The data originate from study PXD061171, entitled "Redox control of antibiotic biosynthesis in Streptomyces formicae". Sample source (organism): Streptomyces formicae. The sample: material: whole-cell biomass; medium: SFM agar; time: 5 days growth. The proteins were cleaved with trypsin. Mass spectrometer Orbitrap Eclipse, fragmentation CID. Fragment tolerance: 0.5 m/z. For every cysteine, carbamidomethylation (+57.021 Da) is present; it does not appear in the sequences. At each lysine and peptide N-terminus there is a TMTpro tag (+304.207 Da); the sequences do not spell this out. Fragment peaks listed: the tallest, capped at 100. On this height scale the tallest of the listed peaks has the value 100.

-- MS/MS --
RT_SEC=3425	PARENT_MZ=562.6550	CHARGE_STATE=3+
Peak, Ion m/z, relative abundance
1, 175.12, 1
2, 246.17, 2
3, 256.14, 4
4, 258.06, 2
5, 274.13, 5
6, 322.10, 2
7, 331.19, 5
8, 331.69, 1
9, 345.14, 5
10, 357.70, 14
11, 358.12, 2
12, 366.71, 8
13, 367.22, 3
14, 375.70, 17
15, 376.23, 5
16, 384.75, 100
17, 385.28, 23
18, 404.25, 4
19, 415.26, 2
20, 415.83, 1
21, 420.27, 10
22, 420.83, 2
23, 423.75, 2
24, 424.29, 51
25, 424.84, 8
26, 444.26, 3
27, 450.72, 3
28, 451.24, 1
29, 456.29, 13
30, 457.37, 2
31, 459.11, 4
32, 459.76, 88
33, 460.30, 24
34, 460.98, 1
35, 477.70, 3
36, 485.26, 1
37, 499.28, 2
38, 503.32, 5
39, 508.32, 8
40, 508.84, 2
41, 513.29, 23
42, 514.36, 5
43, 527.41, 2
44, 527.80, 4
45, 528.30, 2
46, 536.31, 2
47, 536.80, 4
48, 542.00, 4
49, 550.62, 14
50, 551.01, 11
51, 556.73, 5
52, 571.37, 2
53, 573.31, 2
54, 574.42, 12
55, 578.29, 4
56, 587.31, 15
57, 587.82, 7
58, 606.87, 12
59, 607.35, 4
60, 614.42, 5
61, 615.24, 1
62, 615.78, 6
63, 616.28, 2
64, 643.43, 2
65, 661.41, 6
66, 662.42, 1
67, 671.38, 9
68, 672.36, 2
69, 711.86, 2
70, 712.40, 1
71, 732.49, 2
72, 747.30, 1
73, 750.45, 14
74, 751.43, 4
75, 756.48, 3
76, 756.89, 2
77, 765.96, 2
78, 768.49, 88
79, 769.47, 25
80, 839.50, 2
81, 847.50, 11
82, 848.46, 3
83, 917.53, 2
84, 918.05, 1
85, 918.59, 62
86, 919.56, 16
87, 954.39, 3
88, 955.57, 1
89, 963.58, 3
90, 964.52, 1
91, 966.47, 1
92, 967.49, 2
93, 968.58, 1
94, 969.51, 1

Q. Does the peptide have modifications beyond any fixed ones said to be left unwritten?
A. No, none to report.

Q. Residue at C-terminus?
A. R, that is, arginine.

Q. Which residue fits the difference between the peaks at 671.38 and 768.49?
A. The observed gap, 97.11, agrees with the residue mass of proline (P), 97.05.

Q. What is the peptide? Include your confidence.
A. {"VVASADAPGTGPIAR": "99%"}

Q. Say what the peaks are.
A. 246.17 (y2), 456.29 (y4), 513.29 (y5), 614.42 (y6), 671.38 (y7), 768.49 (y8), 384.75 (y8++), 839.50 (y9), 420.27 (y9++), 477.70 (y10++), 404.25 (b1), 503.32 (b2), 574.42 (b3), 661.41 (b4), 732.49 (b5), 366.71 (b5++), 847.50 (b6), 424.29 (b6++), 918.59 (b7), 459.76 (b7++), 508.32 (b8++), 536.80 (b9++), 587.31 (b10++), 756.48 (b14++), 750.45 (y8-H2O), 375.70 (y8-H2O++), 643.43 (b4-H2O), 606.87 (b11-H2O++), 457.37 (y4 isotope), 514.36 (y5 isotope), 615.24 (y6 isotope), 662.42 (b4 isotope), 672.36 (y7 isotope), 769.47 (y8 isotope), 848.46 (b6 isotope), 919.56 (b7 isotope)

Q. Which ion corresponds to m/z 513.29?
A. Ion: y5. m/z: 513.29. Corresponds to the last 5 residues (GPIAR), charge 1+.

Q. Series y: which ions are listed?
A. y2, y4, y5, y6, y7, y8, y9 and y10.

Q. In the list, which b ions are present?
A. b1, b2, b3, b4, b5, b6, b7, b8, b9, b10 and b14.